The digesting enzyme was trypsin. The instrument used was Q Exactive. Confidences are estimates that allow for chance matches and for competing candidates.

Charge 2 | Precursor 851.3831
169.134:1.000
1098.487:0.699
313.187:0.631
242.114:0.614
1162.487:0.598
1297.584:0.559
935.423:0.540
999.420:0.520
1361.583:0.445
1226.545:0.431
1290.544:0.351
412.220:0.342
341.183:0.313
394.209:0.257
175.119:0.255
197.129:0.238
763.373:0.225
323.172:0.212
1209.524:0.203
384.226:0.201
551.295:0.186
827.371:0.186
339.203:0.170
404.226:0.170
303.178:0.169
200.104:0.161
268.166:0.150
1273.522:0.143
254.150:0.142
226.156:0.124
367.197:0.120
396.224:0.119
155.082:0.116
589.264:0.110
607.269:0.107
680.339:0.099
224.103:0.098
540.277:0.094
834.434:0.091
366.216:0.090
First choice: SGPVAQYGDM(+15.99)EFTGAR (confident, 99%)
Formula: C72H108N20O26S
Theoretical neutral mass: 1700.7464 Da
Precursor mass error: +3.1 ppm
Backbone bonds with an ion: 11 of 15
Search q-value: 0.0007
Precursor neutral mass: 1700.752 Da
Termini: one end was not made by the enzyme
Order not shown by the fragments: S1-P3, G8-D9, G14-A15
Assigned peaks:
155.082	internal-GP
169.134	internal-PV-CO
175.119	y1
197.129	internal-PV
200.104	internal-AQ
224.103	b3-H2O
242.114	b3
254.150	internal-GPV
268.166	internal-PVA
303.178	y3
313.187	a4
323.172	b4-H2O
341.183	b4
384.226	a5
394.209	b5-H2O
396.224	internal-PVAQ
404.226	y4
412.220	b5
540.277	b6
551.295	y5
680.339	y6
763.373	y7-CH4SO
827.371	y7
935.423	y9-CH4SO
999.420	y9
1098.487	y10-CH4SO
1162.487	y10
1226.545	y11-CH4SO
1273.522	y11-NH3
1290.544	y11
1297.584	y12-CH4SO
1361.583	y12